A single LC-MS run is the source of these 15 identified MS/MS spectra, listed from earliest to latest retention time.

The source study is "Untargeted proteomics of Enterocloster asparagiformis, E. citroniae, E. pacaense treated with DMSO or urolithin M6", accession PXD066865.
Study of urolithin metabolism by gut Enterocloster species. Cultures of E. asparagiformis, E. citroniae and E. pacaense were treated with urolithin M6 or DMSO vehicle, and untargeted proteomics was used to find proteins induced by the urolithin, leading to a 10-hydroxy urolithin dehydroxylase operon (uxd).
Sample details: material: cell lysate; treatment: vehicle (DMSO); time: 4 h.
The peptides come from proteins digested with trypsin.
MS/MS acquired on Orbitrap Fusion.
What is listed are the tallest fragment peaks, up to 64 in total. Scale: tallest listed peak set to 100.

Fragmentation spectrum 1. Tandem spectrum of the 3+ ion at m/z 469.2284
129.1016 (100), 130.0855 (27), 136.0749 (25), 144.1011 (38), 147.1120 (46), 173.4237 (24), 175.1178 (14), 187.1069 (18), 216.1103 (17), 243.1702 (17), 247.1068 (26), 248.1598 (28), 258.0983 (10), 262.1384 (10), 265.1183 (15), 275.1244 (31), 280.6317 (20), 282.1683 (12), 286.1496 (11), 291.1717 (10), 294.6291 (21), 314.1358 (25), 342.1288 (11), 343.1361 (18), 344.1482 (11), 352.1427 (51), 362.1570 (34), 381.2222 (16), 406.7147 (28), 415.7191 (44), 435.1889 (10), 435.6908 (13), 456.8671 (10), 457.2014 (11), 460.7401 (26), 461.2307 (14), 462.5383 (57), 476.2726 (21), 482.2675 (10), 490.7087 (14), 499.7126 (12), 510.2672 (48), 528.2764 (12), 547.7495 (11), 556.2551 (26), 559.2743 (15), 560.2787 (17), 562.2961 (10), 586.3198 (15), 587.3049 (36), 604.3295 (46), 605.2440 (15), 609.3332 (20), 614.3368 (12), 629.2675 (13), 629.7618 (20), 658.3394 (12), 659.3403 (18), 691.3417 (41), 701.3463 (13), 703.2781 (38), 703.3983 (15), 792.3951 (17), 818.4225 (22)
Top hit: HHSPEDVQETVK (confidence 99%)
Modifications: none
Share of listed intensity explained: 39%
Source protein: UDP-N-acetylmuramoyl-tripeptide--D-alanyl-D-alanine ligase (murF, A0AA41K794)
Precursor neutral mass: 1404.663 Da
Peak assignments: 129.10 -> y1-H2O; 130.09 -> y1-NH3; 147.11 -> y1; 275.12 -> b2; 294.63 -> b5^2; 314.14 -> internal SPE; 342.13 -> internal PED; 343.14 -> b6-H2O^2; 344.15 -> b3-H2O; 352.14 -> b6^2; 362.16 -> b3; 476.27 -> y4; 586.32 -> y5-H2O; 587.30 -> y5-NH3; 604.33 -> y5; 703.28 -> b6; 703.40 -> y6; 818.42 -> y7

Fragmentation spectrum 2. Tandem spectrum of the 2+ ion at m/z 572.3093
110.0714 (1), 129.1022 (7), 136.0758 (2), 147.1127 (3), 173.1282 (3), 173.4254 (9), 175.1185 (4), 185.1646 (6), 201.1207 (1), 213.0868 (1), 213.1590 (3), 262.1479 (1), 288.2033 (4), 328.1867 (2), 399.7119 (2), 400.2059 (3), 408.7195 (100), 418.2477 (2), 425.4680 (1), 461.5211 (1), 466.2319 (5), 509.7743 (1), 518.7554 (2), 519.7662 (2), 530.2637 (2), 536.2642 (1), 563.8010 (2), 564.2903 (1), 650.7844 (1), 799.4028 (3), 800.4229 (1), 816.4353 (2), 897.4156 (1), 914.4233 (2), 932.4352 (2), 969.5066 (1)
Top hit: VLDPATESRR (confidence 90%)
Modifications: none
Share of listed intensity explained: 75%
Precursor neutral mass: 1142.604 Da
Peak assignments: 175.12 -> y1; 185.16 -> a2; 213.09 -> internal DP; 213.16 -> b2; 328.19 -> b3; 399.71 -> y7-H2O^2; 400.21 -> y7-NH3^2; 408.72 -> y7^2; 418.25 -> y3; 466.23 -> y8^2; 530.26 -> y4-NH3; 563.80 -> parent-NH3^2; 799.40 -> y7-NH3; 816.44 -> y7; 914.42 -> y8-NH3; 969.51 -> b9

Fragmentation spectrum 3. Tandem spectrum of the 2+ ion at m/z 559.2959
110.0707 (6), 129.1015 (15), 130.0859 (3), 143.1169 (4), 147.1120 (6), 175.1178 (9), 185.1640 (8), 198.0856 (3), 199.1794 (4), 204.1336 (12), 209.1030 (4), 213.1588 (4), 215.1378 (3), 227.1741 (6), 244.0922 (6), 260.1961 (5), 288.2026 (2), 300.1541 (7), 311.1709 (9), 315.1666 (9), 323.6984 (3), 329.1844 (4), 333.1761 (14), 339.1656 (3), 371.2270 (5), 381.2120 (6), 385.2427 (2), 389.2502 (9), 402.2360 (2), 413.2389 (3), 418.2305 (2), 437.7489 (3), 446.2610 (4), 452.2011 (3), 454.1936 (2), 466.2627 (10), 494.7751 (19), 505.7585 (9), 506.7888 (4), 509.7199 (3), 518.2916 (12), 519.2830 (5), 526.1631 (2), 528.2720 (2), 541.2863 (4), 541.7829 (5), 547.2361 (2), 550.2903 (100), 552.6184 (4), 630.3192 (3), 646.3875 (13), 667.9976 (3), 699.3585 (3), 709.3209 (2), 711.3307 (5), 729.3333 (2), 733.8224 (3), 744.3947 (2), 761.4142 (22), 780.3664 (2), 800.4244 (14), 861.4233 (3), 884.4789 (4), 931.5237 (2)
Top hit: EGGIDKETLR (confidence 99%)
Modifications: none
Share of listed intensity explained: 51%
Precursor neutral mass: 1116.577 Da
Peak assignments: 175.12 -> y1; 215.14 -> internal TL; 244.09 -> b3; 288.20 -> y2; 323.70 -> y5^2; 339.17 -> b4-H2O; 381.21 -> y6^2; 389.25 -> y3; 437.75 -> y7^2; 454.19 -> b5-H2O; 466.26 -> y8^2; 494.78 -> y9^2; 518.29 -> y4; 550.29 -> parent-H2O^2; 646.39 -> y5; 711.33 -> b7-H2O; 729.33 -> b7; 744.39 -> y6-NH3; 761.41 -> y6; 931.52 -> y8

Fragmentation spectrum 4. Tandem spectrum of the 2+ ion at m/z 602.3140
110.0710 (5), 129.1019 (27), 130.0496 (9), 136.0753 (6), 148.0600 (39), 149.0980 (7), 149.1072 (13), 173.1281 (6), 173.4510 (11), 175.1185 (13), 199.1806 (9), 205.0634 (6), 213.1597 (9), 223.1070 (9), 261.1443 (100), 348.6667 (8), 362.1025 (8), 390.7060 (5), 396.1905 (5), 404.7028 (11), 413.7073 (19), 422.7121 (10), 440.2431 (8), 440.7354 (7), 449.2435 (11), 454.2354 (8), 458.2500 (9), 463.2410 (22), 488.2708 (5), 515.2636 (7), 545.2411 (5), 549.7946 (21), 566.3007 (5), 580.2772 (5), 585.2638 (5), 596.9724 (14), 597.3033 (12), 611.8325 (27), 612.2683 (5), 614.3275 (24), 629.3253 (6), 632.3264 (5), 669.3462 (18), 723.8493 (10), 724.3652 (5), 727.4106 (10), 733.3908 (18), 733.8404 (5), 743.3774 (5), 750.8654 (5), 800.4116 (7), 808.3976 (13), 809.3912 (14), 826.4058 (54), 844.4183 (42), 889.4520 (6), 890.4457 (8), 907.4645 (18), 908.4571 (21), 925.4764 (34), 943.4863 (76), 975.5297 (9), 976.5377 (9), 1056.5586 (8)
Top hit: ESLKGNGGTVIE (confidence 90%)
Modifications: none
Share of listed intensity explained: 46%
Precursor neutral mass: 1202.613 Da
Peak assignments: 130.05 -> y1-H2O; 148.06 -> y1; 213.16 -> internal VI; 261.14 -> y2; 413.71 -> b9-H2O^2; 422.71 -> b9^2; 463.24 -> b10-H2O^2; 629.33 -> b6; 743.38 -> b8; 826.41 -> b9-H2O; 844.42 -> b9; 925.48 -> b10-H2O; 943.49 -> b10; 1056.56 -> b11

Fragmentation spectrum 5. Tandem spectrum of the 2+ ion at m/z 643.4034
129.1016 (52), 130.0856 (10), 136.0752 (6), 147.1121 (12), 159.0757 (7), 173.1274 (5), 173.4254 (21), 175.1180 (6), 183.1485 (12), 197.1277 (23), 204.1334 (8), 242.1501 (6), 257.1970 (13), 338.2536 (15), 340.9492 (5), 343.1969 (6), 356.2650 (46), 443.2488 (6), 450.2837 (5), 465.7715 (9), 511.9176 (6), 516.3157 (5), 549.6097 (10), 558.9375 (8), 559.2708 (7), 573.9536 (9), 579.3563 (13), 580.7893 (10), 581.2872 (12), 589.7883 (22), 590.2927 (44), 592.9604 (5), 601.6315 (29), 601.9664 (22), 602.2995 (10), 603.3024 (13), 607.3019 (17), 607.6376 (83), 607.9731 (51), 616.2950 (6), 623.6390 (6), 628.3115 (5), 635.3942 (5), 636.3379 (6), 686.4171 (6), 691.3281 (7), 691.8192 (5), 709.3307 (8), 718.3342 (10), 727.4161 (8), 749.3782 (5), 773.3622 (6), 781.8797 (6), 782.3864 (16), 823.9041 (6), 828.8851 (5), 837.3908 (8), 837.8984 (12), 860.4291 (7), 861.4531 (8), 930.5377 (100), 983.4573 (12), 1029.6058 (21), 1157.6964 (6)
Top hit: KKVPFGIAQIGK (confidence 99%)
Modifications: none
Share of listed intensity explained: 34%
Precursor neutral mass: 1284.792 Da
Peak assignments: 129.10 -> y1-H2O; 130.09 -> y1-NH3; 147.11 -> y1; 204.13 -> y2; 242.15 -> internal GIA; 257.20 -> b2; 338.25 -> b3-H2O; 356.27 -> b3; 465.77 -> y9^2; 516.32 -> y5; 579.36 -> y11^2; 686.42 -> y7; 930.54 -> y9; 1029.61 -> y10; 1157.70 -> y11

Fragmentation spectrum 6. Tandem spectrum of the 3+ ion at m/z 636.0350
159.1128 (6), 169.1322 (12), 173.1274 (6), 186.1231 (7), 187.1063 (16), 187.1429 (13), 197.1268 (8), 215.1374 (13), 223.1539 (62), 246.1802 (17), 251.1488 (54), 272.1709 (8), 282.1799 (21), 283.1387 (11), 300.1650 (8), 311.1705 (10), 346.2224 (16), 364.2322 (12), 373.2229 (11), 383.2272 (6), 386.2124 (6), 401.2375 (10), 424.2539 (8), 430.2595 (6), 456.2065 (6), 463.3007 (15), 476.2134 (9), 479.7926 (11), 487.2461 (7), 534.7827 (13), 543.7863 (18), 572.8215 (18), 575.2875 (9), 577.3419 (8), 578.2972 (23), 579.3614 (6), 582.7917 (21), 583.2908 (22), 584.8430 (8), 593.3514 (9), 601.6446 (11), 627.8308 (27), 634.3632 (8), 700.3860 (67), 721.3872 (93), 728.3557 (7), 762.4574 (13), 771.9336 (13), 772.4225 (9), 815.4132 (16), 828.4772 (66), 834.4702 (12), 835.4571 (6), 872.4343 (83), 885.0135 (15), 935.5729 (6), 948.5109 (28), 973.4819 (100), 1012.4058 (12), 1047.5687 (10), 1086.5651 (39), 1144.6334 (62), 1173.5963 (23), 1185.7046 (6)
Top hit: HILVNGKPVNIPSYQVK (confidence 99%)
Modifications: none
Share of listed intensity explained: 50%
Precursor neutral mass: 1905.083 Da
Peak assignments: 169.13 -> internal PV-CO; 186.12 -> internal GK; 197.13 -> internal PV; 223.15 -> a2; 246.18 -> y2; 251.15 -> b2; 300.17 -> internal NGK; 311.17 -> internal PVN; 346.22 -> b3-H2O; 364.23 -> b3; 373.22 -> b7-NH3^2; 424.25 -> internal PVNI; 430.26 -> b8^2; 463.30 -> b4; 476.21 -> internal PSYQ; 479.79 -> b9^2; 572.82 -> y10^2; 577.34 -> b5; 584.84 -> b11-NH3^2; 593.35 -> b11^2; 634.36 -> b6; 721.39 -> y6; 762.46 -> b7; 771.93 -> y14^2; 828.48 -> y15^2; 834.47 -> y7; 885.01 -> y16^2; 948.51 -> y8; 1047.57 -> y9; 1144.63 -> y10; 1185.70 -> b11

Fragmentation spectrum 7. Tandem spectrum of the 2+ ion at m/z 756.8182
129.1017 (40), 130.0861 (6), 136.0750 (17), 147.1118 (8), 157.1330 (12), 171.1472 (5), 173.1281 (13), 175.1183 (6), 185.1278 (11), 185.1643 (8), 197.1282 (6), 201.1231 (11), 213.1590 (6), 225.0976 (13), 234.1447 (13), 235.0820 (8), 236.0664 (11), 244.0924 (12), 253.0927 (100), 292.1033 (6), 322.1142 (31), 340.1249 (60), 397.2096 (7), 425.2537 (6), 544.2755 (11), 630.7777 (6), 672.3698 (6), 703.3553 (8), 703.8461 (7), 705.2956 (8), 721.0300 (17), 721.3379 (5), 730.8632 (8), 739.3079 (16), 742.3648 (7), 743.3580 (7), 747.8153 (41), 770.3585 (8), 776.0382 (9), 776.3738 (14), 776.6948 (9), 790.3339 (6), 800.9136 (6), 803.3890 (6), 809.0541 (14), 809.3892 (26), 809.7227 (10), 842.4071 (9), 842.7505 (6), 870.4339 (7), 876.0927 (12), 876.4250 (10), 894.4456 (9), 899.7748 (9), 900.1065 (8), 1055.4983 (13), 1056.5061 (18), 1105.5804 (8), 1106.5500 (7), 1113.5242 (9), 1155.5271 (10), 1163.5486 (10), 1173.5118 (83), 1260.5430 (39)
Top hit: DHSPEELC[+58.0055]FYSK (confidence 90%)
Source protein: Glycine--tRNA ligase (glyQS, C0CX31)
Precursor neutral mass: 1511.622 Da
Peak assignments: 129.10 -> y1-H2O; 130.09 -> y1-NH3; 136.08 -> immonium Y; 147.11 -> y1; 225.10 -> a2; 234.14 -> y2; 235.08 -> b2-H2O; 253.09 -> b2; 322.11 -> b3-H2O; 340.12 -> b3; 397.21 -> y3; 544.28 -> y4; 630.78 -> y10^2; 705.30 -> y5; 747.82 -> parent-H2O^2; 790.33 -> b7-H2O; 1173.51 -> y9; 1260.54 -> y10

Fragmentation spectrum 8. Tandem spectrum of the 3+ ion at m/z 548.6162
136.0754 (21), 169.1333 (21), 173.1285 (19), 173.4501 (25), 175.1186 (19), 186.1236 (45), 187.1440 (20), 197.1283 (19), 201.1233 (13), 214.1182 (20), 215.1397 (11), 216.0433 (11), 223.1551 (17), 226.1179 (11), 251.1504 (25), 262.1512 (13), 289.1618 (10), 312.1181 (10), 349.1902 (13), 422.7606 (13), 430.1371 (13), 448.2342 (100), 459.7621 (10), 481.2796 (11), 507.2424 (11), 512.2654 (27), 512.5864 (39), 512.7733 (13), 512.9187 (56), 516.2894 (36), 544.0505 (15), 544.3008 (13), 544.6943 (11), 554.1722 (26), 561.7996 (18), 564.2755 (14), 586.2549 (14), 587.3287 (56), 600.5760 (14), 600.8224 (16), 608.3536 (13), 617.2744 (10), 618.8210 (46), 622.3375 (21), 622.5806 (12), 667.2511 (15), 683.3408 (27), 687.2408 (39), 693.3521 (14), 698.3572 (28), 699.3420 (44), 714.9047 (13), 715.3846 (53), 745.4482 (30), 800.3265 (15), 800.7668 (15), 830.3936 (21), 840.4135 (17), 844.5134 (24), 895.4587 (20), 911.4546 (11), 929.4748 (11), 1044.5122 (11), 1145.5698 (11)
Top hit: NVATLTDDVQANINR (confidence 99%)
Modifications: none
Share of listed intensity explained: 26%
Source protein: L-2-amino-thiazoline-4-carboxylic acid hydrolase (ABID13_003709, A0A3E2V8X3)
Precursor neutral mass: 1642.827 Da
Peak assignments: 175.12 -> y1; 186.12 -> a2; 214.12 -> b2; 289.16 -> y2; 481.28 -> b5-H2O; 516.29 -> y4; 564.28 -> y10-H2O^2; 587.33 -> y5; 698.36 -> y6-NH3; 715.38 -> y6; 830.39 -> b8; 911.45 -> b9-H2O; 929.47 -> b9; 1044.51 -> y9; 1145.57 -> y10

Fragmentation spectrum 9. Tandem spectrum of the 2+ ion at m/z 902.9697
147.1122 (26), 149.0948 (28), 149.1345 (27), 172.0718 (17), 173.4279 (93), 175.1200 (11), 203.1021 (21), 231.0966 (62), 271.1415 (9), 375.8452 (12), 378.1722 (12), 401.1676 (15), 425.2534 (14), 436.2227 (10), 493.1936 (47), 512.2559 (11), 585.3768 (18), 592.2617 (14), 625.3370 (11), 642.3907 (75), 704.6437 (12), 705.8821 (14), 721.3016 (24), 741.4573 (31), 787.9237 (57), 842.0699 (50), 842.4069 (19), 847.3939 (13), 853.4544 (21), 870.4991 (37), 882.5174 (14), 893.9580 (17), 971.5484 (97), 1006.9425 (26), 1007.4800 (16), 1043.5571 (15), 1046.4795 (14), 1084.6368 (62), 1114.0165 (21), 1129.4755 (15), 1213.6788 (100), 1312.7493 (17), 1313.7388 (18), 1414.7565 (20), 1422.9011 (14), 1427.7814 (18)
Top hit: TEFDVELTEVGPNKVK (confidence 99%)
Modifications: none
Share of listed intensity explained: 59%
Precursor neutral mass: 1803.925 Da
Peak assignments: 147.11 -> y1; 203.10 -> a2; 231.10 -> b2; 378.17 -> b3; 493.19 -> b4; 585.38 -> y5; 592.26 -> b5; 642.39 -> y6; 705.88 -> y13-NH3^2; 721.30 -> b6; 741.46 -> y7; 787.92 -> y14^2; 870.50 -> y8; 893.96 -> parent-H2O^2; 971.55 -> y9; 1046.48 -> b9-H2O; 1084.64 -> y10; 1213.68 -> y11; 1312.75 -> y12; 1427.78 -> y13

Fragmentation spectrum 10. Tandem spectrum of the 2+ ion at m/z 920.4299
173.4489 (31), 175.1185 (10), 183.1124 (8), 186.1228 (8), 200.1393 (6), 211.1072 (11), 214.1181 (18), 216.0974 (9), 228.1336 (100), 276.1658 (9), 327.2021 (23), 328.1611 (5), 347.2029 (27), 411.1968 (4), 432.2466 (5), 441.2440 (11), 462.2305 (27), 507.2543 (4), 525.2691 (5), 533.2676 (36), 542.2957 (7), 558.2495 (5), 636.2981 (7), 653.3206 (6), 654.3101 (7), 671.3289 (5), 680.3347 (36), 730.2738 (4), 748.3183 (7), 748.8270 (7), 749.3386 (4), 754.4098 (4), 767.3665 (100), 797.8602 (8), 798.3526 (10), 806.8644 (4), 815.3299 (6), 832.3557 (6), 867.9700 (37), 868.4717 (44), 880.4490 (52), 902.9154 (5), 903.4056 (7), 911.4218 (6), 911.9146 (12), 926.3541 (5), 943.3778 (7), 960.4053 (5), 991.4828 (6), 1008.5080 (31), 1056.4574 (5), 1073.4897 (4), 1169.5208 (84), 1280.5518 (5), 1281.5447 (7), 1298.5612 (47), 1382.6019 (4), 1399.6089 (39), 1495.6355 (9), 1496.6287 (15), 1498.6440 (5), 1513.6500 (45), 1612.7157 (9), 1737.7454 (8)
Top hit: INVNTEC[+58.0055]QLSFADATR (confidence 90%)
Source protein: Fructose-1,6-bisphosphate aldolase, class II (fba, C0CU23)
Precursor neutral mass: 1838.845 Da
Peak assignments: 175.12 -> y1; 186.12 -> internal NV-CO; 200.14 -> a2; 211.11 -> b2-NH3; 214.12 -> internal NV; 216.10 -> internal NT; 228.13 -> b2; 276.17 -> y2; 327.20 -> b3; 328.16 -> internal NVN; 347.20 -> y3; 441.24 -> b4; 462.23 -> y4; 525.27 -> b5-NH3; 533.27 -> y5; 542.30 -> b5; 653.32 -> b6-H2O; 654.31 -> b6-NH3; 671.33 -> b6; 680.33 -> y6; 748.32 -> y13-H2O^2; 748.83 -> y13-H2O^2+i; 767.37 -> y7; 797.86 -> y14-H2O^2; 798.35 -> y14-NH3^2; 806.86 -> y14^2; 832.36 -> b7; 880.45 -> y8; 911.42 -> parent-H2O^2; 911.91 -> parent-NH3^2; 943.38 -> b8-NH3; 960.41 -> b8; 991.48 -> y9-NH3; 1008.51 -> y9; 1056.46 -> b9-NH3; 1073.49 -> b9; 1169.52 -> y10; 1280.55 -> y11-H2O; 1281.54 -> y11-NH3; 1298.56 -> y11; 1399.61 -> y12; 1495.64 -> y13-H2O; 1496.63 -> y13-NH3; 1513.65 -> y13; 1612.72 -> y14

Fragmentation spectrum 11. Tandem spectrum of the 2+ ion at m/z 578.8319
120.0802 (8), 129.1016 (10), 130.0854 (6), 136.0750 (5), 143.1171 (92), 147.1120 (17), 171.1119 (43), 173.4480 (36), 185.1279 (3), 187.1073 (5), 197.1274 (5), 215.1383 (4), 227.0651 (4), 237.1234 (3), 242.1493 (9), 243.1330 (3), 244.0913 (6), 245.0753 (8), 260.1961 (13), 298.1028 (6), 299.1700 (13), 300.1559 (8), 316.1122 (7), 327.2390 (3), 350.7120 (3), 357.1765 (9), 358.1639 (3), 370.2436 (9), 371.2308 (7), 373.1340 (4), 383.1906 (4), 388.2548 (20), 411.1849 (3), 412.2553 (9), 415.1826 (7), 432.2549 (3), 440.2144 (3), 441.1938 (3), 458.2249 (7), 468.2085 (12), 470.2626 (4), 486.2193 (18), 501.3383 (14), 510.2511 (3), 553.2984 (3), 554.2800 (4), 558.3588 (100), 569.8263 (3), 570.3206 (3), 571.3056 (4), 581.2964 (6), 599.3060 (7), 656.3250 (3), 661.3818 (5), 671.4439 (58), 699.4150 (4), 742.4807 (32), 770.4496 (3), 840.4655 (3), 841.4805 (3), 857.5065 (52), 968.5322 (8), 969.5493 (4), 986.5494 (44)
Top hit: GLEDALGIQIK (confidence 99%)
Modifications: none
Share of listed intensity explained: 83%
Source protein: 2-isopropylmalate synthase (leuA, A0ABV1D0U2)
Precursor neutral mass: 1155.649 Da
Peak assignments: 129.10 -> y1-H2O; 130.09 -> y1-NH3; 143.12 -> a2; 147.11 -> y1; 171.11 -> b2; 185.13 -> internal AL; 215.14 -> internal LE-CO; 227.07 -> internal ED-H2O; 242.15 -> internal IQ; 243.13 -> internal LE; 245.08 -> internal ED; 260.20 -> y2; 298.10 -> internal EDA-H2O; 299.17 -> internal GIQ; 300.16 -> b3; 316.11 -> internal EDA; 357.18 -> internal DALG; 370.24 -> y3-H2O; 371.23 -> y3-NH3; 388.25 -> y3; 412.26 -> internal LGIQ; 415.18 -> b4; 458.22 -> a5; 468.21 -> b5-H2O; 486.22 -> b5; 501.34 -> y4; 558.36 -> y5; 569.83 -> parent-H2O^2; 570.32 -> parent-NH3^2; 571.31 -> a6; 581.30 -> b6-H2O; 599.31 -> b6; 656.33 -> b7; 671.44 -> y6; 742.48 -> y7; 857.51 -> y8; 968.53 -> y9-H2O; 986.55 -> y9

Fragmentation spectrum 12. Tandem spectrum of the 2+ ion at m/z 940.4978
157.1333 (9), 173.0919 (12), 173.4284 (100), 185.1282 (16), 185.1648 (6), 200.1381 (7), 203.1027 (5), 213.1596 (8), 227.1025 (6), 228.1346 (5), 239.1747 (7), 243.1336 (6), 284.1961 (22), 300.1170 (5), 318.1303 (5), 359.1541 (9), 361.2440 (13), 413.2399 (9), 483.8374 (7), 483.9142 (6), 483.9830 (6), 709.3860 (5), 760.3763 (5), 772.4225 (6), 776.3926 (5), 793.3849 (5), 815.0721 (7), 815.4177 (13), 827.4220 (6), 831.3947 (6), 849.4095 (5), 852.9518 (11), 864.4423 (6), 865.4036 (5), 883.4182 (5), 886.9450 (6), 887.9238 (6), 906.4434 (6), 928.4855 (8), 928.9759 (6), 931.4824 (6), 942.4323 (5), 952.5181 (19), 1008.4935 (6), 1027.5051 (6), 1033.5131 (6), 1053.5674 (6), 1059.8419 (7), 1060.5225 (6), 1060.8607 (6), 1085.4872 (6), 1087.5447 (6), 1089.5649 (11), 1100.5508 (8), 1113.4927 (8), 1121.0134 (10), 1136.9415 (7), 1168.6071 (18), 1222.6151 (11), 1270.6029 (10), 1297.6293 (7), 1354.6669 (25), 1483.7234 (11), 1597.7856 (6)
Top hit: LAVLEGEDISDTYITLK (confidence 99%)
Modifications: none
Share of listed intensity explained: 24%
Source protein: Twitching motility protein PilT (CLOSTASPAR_06076, C0D9X6)
Precursor neutral mass: 1878.981 Da
Peak assignments: 157.13 -> a2; 185.13 -> b2; 284.20 -> b3; 361.24 -> y3; 413.24 -> internal AVLE; 827.42 -> b8; 931.48 -> parent-H2O^2; 1053.57 -> y9; 1168.61 -> y10; 1297.63 -> y11; 1354.67 -> y12; 1483.72 -> y13

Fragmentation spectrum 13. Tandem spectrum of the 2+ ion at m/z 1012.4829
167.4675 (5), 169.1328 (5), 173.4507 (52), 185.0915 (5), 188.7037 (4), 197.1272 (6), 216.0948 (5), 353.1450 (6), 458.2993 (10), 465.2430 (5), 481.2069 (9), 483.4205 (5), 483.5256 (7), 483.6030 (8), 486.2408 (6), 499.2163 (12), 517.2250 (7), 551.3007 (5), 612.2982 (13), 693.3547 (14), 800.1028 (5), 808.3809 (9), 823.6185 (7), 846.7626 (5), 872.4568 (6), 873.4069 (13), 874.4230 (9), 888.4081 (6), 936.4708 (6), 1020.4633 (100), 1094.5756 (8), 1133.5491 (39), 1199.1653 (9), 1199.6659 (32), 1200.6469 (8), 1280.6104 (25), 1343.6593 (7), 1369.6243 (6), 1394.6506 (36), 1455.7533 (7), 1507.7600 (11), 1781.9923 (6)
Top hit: ETGTQINFLPDDEIFER (confidence 90%)
Modifications: none
Share of listed intensity explained: 51%
Source protein: DNA topoisomerase (ATP-hydrolyzing) (CLOSTASPAR_02674, C0D092)
Precursor neutral mass: 2022.951 Da
Peak assignments: 499.22 -> b5-H2O; 517.23 -> b5; 612.30 -> b6-H2O; 693.35 -> y5; 808.38 -> y6; 873.41 -> b8-H2O; 1020.46 -> y8; 1133.55 -> y9; 1280.61 -> y10; 1394.65 -> y11; 1507.76 -> y12

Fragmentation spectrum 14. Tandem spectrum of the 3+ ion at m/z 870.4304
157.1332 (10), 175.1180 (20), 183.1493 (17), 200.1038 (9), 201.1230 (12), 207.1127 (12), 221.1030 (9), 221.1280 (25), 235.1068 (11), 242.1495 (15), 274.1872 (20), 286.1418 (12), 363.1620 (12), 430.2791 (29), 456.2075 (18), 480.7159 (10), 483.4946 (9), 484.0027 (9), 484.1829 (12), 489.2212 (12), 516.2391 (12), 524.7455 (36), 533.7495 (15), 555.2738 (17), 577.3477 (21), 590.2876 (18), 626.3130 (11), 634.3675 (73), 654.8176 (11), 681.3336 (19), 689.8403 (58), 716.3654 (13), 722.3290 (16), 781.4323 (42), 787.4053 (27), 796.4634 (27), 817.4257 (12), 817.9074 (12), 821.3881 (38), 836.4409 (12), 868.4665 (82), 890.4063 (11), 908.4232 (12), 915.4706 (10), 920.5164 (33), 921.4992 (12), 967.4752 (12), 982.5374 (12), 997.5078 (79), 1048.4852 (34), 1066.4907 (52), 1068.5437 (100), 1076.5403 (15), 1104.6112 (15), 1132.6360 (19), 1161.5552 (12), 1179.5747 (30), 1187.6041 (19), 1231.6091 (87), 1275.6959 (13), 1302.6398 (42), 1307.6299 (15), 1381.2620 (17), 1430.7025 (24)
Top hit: AGNHLNDVSSAIQAYAESFGFGVVR (confidence 99%)
Modifications: none
Share of listed intensity explained: 68%
Source protein: Methionine aminopeptidase (map, C0CVG5)
Precursor neutral mass: 2608.269 Da
Peak assignments: 175.12 -> y1; 200.10 -> internal QA; 207.11 -> internal AY-CO; 235.11 -> internal AY; 242.15 -> internal IQ; 274.19 -> y2; 430.28 -> y4; 489.22 -> b10-H2O^2; 524.75 -> b11-H2O^2; 533.75 -> b11^2; 577.35 -> y5; 590.29 -> b12^2; 634.37 -> y6; 681.33 -> b14-NH3^2; 689.84 -> b14^2; 722.33 -> b7; 781.43 -> y7; 821.39 -> b8; 868.47 -> y8; 890.41 -> b9-H2O; 908.42 -> b9; 997.51 -> y9; 1048.49 -> b11-H2O; 1066.49 -> b11; 1068.54 -> y10; 1161.56 -> b12-H2O; 1179.57 -> b12; 1231.61 -> y11; 1302.64 -> y12; 1307.63 -> b13; 1430.70 -> y13

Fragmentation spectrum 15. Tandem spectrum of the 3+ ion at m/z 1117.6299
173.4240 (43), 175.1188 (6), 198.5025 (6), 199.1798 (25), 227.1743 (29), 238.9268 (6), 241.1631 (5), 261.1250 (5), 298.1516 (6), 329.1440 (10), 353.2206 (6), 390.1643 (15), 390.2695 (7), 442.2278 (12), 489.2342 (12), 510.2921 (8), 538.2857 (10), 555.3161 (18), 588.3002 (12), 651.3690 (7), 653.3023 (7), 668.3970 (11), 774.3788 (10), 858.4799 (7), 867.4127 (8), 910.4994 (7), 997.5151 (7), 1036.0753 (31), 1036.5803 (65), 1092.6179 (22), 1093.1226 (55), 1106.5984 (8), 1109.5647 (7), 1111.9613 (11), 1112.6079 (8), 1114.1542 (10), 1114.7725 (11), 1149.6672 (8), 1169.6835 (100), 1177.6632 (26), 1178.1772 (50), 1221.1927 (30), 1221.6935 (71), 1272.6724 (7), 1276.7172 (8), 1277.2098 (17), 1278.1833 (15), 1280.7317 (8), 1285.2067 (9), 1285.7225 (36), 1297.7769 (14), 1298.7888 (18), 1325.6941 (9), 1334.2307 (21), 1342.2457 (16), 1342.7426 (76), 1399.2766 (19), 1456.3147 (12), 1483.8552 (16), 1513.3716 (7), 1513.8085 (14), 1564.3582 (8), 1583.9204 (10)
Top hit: IIVDNLNQSGILPYEVVWKPTLITNELIR (confidence 90%)
Modifications: none
Share of listed intensity explained: 61%
Source protein: L-arabinose isomerase (araA, A0ABV1DHE7)
Precursor neutral mass: 3349.868 Da
Peak assignments: 175.12 -> y1; 199.18 -> a2; 227.17 -> b2; 329.14 -> internal VDN; 390.16 -> internal PYE; 442.23 -> internal IVDN; 489.23 -> internal PYEV; 538.29 -> b5-NH3; 555.32 -> b5; 588.30 -> internal PYEVV; 651.37 -> b6-NH3; 668.40 -> b6; 774.38 -> internal PYEVVW; 910.50 -> b8; 997.52 -> b9; 1036.08 -> y17^2; 1036.58 -> y17^2+i; 1092.62 -> y18^2; 1093.12 -> y18^2+i; 1111.96 -> parent-NH3^3; 1169.68 -> y10; 1177.66 -> y20^2; 1221.19 -> y21^2; 1221.69 -> y21^2+i; 1276.72 -> y22-NH3^2; 1277.21 -> y22-NH3^2+i; 1280.73 -> b12; 1285.21 -> y22^2; 1297.78 -> y11; 1298.79 -> y11+i; 1342.25 -> y23^2; 1483.86 -> y12